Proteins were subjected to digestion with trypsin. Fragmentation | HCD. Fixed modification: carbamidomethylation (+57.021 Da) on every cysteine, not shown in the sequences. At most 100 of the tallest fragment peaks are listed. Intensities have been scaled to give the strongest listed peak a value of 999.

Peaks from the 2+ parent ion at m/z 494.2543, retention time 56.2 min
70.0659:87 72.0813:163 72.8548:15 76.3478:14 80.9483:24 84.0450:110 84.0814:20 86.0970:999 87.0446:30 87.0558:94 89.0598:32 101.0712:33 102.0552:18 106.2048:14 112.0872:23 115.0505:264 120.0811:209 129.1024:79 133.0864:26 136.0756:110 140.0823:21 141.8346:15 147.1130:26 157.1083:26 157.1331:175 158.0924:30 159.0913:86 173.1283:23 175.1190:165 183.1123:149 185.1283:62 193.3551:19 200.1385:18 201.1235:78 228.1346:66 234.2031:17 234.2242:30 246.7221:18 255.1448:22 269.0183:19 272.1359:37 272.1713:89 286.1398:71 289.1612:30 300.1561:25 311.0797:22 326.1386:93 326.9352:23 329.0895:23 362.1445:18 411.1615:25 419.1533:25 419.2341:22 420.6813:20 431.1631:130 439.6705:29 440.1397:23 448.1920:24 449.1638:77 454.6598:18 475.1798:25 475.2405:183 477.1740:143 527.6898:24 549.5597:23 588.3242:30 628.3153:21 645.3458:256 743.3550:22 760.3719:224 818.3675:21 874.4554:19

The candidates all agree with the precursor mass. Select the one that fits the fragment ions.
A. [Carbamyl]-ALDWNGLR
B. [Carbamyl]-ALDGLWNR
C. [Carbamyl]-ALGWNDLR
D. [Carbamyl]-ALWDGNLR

Answer: B
Count the b and y ions that match: 5 for A, 8 for B, 4 for C and 4 for D.

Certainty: very strong
Ion assignments: 86.10 (imm L/I), 87.06 (a1), 112.09 (imm R-17), 115.05 (b1), 157.11 (y1-18), 158.09 (y1-17), 159.09 (imm W), 175.12 (y1), 200.14 (a2), 228.13 (b2), 272.14 (y2-17), 286.14 (int(LDG)), 289.16 (y2), 475.24 (y3), 588.32 (y4), 628.32 (y5-17), 645.35 (y5), 760.37 (y6)